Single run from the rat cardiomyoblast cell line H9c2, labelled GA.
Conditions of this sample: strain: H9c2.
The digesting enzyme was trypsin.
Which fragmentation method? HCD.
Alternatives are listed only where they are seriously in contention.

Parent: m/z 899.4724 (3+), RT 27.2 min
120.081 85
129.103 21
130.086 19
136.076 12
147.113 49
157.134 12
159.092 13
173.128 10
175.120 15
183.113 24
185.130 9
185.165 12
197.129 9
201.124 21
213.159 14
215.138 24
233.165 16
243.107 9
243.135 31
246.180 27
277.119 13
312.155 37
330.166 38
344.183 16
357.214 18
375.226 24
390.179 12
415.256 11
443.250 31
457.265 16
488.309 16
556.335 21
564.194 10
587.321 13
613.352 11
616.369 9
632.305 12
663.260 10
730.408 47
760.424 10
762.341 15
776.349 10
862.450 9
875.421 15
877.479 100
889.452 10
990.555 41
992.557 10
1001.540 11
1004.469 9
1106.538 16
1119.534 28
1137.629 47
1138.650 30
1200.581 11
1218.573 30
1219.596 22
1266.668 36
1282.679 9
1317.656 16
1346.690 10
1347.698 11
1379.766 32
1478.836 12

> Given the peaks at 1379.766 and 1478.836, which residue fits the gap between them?
Spacing 99.070 -> valine (V), residue mass 99.068.

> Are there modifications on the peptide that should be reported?
Nope.

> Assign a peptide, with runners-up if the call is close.
VTEILGFEDDVVIEFIFNQLEVK, confident

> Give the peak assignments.
120.081: imm F, 129.103: y1-H2O+, 130.086: y1-NH3+, 147.113: y1+, 173.128: a2+, 183.113: b2-H2O+, 185.165: VI-CO internal, 201.124: b2+, 213.159: VI internal, 215.138: EI-CO internal, 243.107: NQ internal, 243.135: EI internal, 246.180: y2+, 277.119: FE internal, 312.155: b3-H2O+, 330.166: b3+, 344.183: TEI internal, 357.214: y3-H2O+, 375.226: y3+, 390.179: FNQ internal, 415.256: a4+, 443.250: b4+, 457.265: TEIL internal, 488.309: y4+, 556.335: b5+, 613.352: b6+, 616.369: y5+, 730.408: y6+, 760.424: b7+, 877.479: y7+, 889.452: b8+, 990.555: y8+, 1119.534: b10+, 1137.629: y9+, 1200.581: b11-H2O+, 1218.573: b11+, 1266.668: y10+, 1317.656: b12+, 1379.766: y11+, 1478.836: y12+

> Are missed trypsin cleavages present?
No missed sites.